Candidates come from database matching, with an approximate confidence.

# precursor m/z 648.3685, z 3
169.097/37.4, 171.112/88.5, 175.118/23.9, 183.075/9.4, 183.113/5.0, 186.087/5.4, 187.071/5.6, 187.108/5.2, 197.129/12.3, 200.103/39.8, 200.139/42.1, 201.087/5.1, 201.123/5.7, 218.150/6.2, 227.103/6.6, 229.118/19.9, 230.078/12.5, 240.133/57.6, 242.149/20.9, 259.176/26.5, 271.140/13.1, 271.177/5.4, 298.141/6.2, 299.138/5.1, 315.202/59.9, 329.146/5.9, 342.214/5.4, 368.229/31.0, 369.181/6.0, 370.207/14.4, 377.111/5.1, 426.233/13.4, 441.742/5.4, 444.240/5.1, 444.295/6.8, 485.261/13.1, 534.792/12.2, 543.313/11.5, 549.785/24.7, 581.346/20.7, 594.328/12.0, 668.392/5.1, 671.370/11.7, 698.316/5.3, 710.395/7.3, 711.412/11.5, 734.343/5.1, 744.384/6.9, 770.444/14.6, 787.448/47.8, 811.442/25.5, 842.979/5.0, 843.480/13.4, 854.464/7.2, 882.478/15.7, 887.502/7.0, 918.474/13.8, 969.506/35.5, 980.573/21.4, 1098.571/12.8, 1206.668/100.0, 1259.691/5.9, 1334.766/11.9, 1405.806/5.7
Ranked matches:
- VAAQPAAKPEPLVQVEPAK 0.99
Elemental formula: C88H147N23O26
Calculated mass: 1942.0888 Da
Precursor mass error: -2.6 ppm
Matched intensity: 63%
Measured neutral mass: 1942.084 Da
Stretches of unproven order: V1-A2, P5-A6, P9-E10, P11-L12, A18-K19
Labelled peaks: y2 +AK at 218.150, y3 +P at 315.202, y4 +E at 444.240, y5 +V at 543.313, y6 +Q at 671.370, y7 +V at 770.444, y9 +PL at 980.573, y11 +PE at 1206.668, y12 +K at 1334.766, y13 +A at 1405.806, y15²⁺ +PA at 787.448, b2 +VA at 171.112, b3 +A at 242.149, b4 +Q at 370.207, y2-H2O at 200.139, y2-NH3 at 201.123, y4-H2O at 426.233, a4 at 342.214, int PA at 169.097, int AQ at 200.103, int PE at 227.103, int VE at 229.118, int PAA at 240.133, int AAQ at 271.140, int AAK at 271.177, int EPA at 298.141, int PAAK at 368.229

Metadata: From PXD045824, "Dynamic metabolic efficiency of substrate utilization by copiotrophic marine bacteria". The study covers Alteromonas macleodii and Ruegeria pomeroyi DSS-3. Sample conditions: strain: DSS-3; material: cells; medium: acetate. Digestion was done with trypsin. Analysis was carried out on Orbitrap Fusion.